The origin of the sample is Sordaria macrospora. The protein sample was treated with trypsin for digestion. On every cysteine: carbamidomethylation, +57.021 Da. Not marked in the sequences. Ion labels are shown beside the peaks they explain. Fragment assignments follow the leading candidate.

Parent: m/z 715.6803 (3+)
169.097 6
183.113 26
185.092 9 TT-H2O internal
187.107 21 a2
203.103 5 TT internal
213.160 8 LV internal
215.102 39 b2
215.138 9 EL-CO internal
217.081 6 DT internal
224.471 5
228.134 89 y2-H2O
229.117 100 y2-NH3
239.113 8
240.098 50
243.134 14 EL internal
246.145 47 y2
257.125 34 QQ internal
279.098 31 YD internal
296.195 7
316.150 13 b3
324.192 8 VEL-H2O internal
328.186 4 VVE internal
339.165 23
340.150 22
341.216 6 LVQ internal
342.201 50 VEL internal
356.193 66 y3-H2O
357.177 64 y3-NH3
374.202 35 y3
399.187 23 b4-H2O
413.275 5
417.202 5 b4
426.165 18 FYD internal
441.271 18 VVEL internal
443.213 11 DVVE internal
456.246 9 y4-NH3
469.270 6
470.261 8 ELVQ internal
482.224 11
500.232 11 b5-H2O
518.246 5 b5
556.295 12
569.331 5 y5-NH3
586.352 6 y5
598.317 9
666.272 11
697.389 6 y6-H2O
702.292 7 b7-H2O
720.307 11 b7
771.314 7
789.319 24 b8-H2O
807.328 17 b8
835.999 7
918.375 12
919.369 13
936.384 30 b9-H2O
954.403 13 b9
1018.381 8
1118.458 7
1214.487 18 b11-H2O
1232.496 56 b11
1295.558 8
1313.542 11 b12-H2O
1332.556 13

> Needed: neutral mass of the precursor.
Subtract 1.00728 from the m/z and multiply the result by 3: 2144.019 Da.

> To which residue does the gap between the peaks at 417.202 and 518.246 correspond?
The gap comes to 101.044. The residue that fits is threonine (T), residue mass 101.048.

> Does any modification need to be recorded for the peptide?
Modifications to report: none.

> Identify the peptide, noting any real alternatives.
VDTTTSDSFYDVVELVQQV
Match probability: 99%

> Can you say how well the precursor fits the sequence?
Calculation gives m/z 715.6793, hence an error of +1.4 ppm.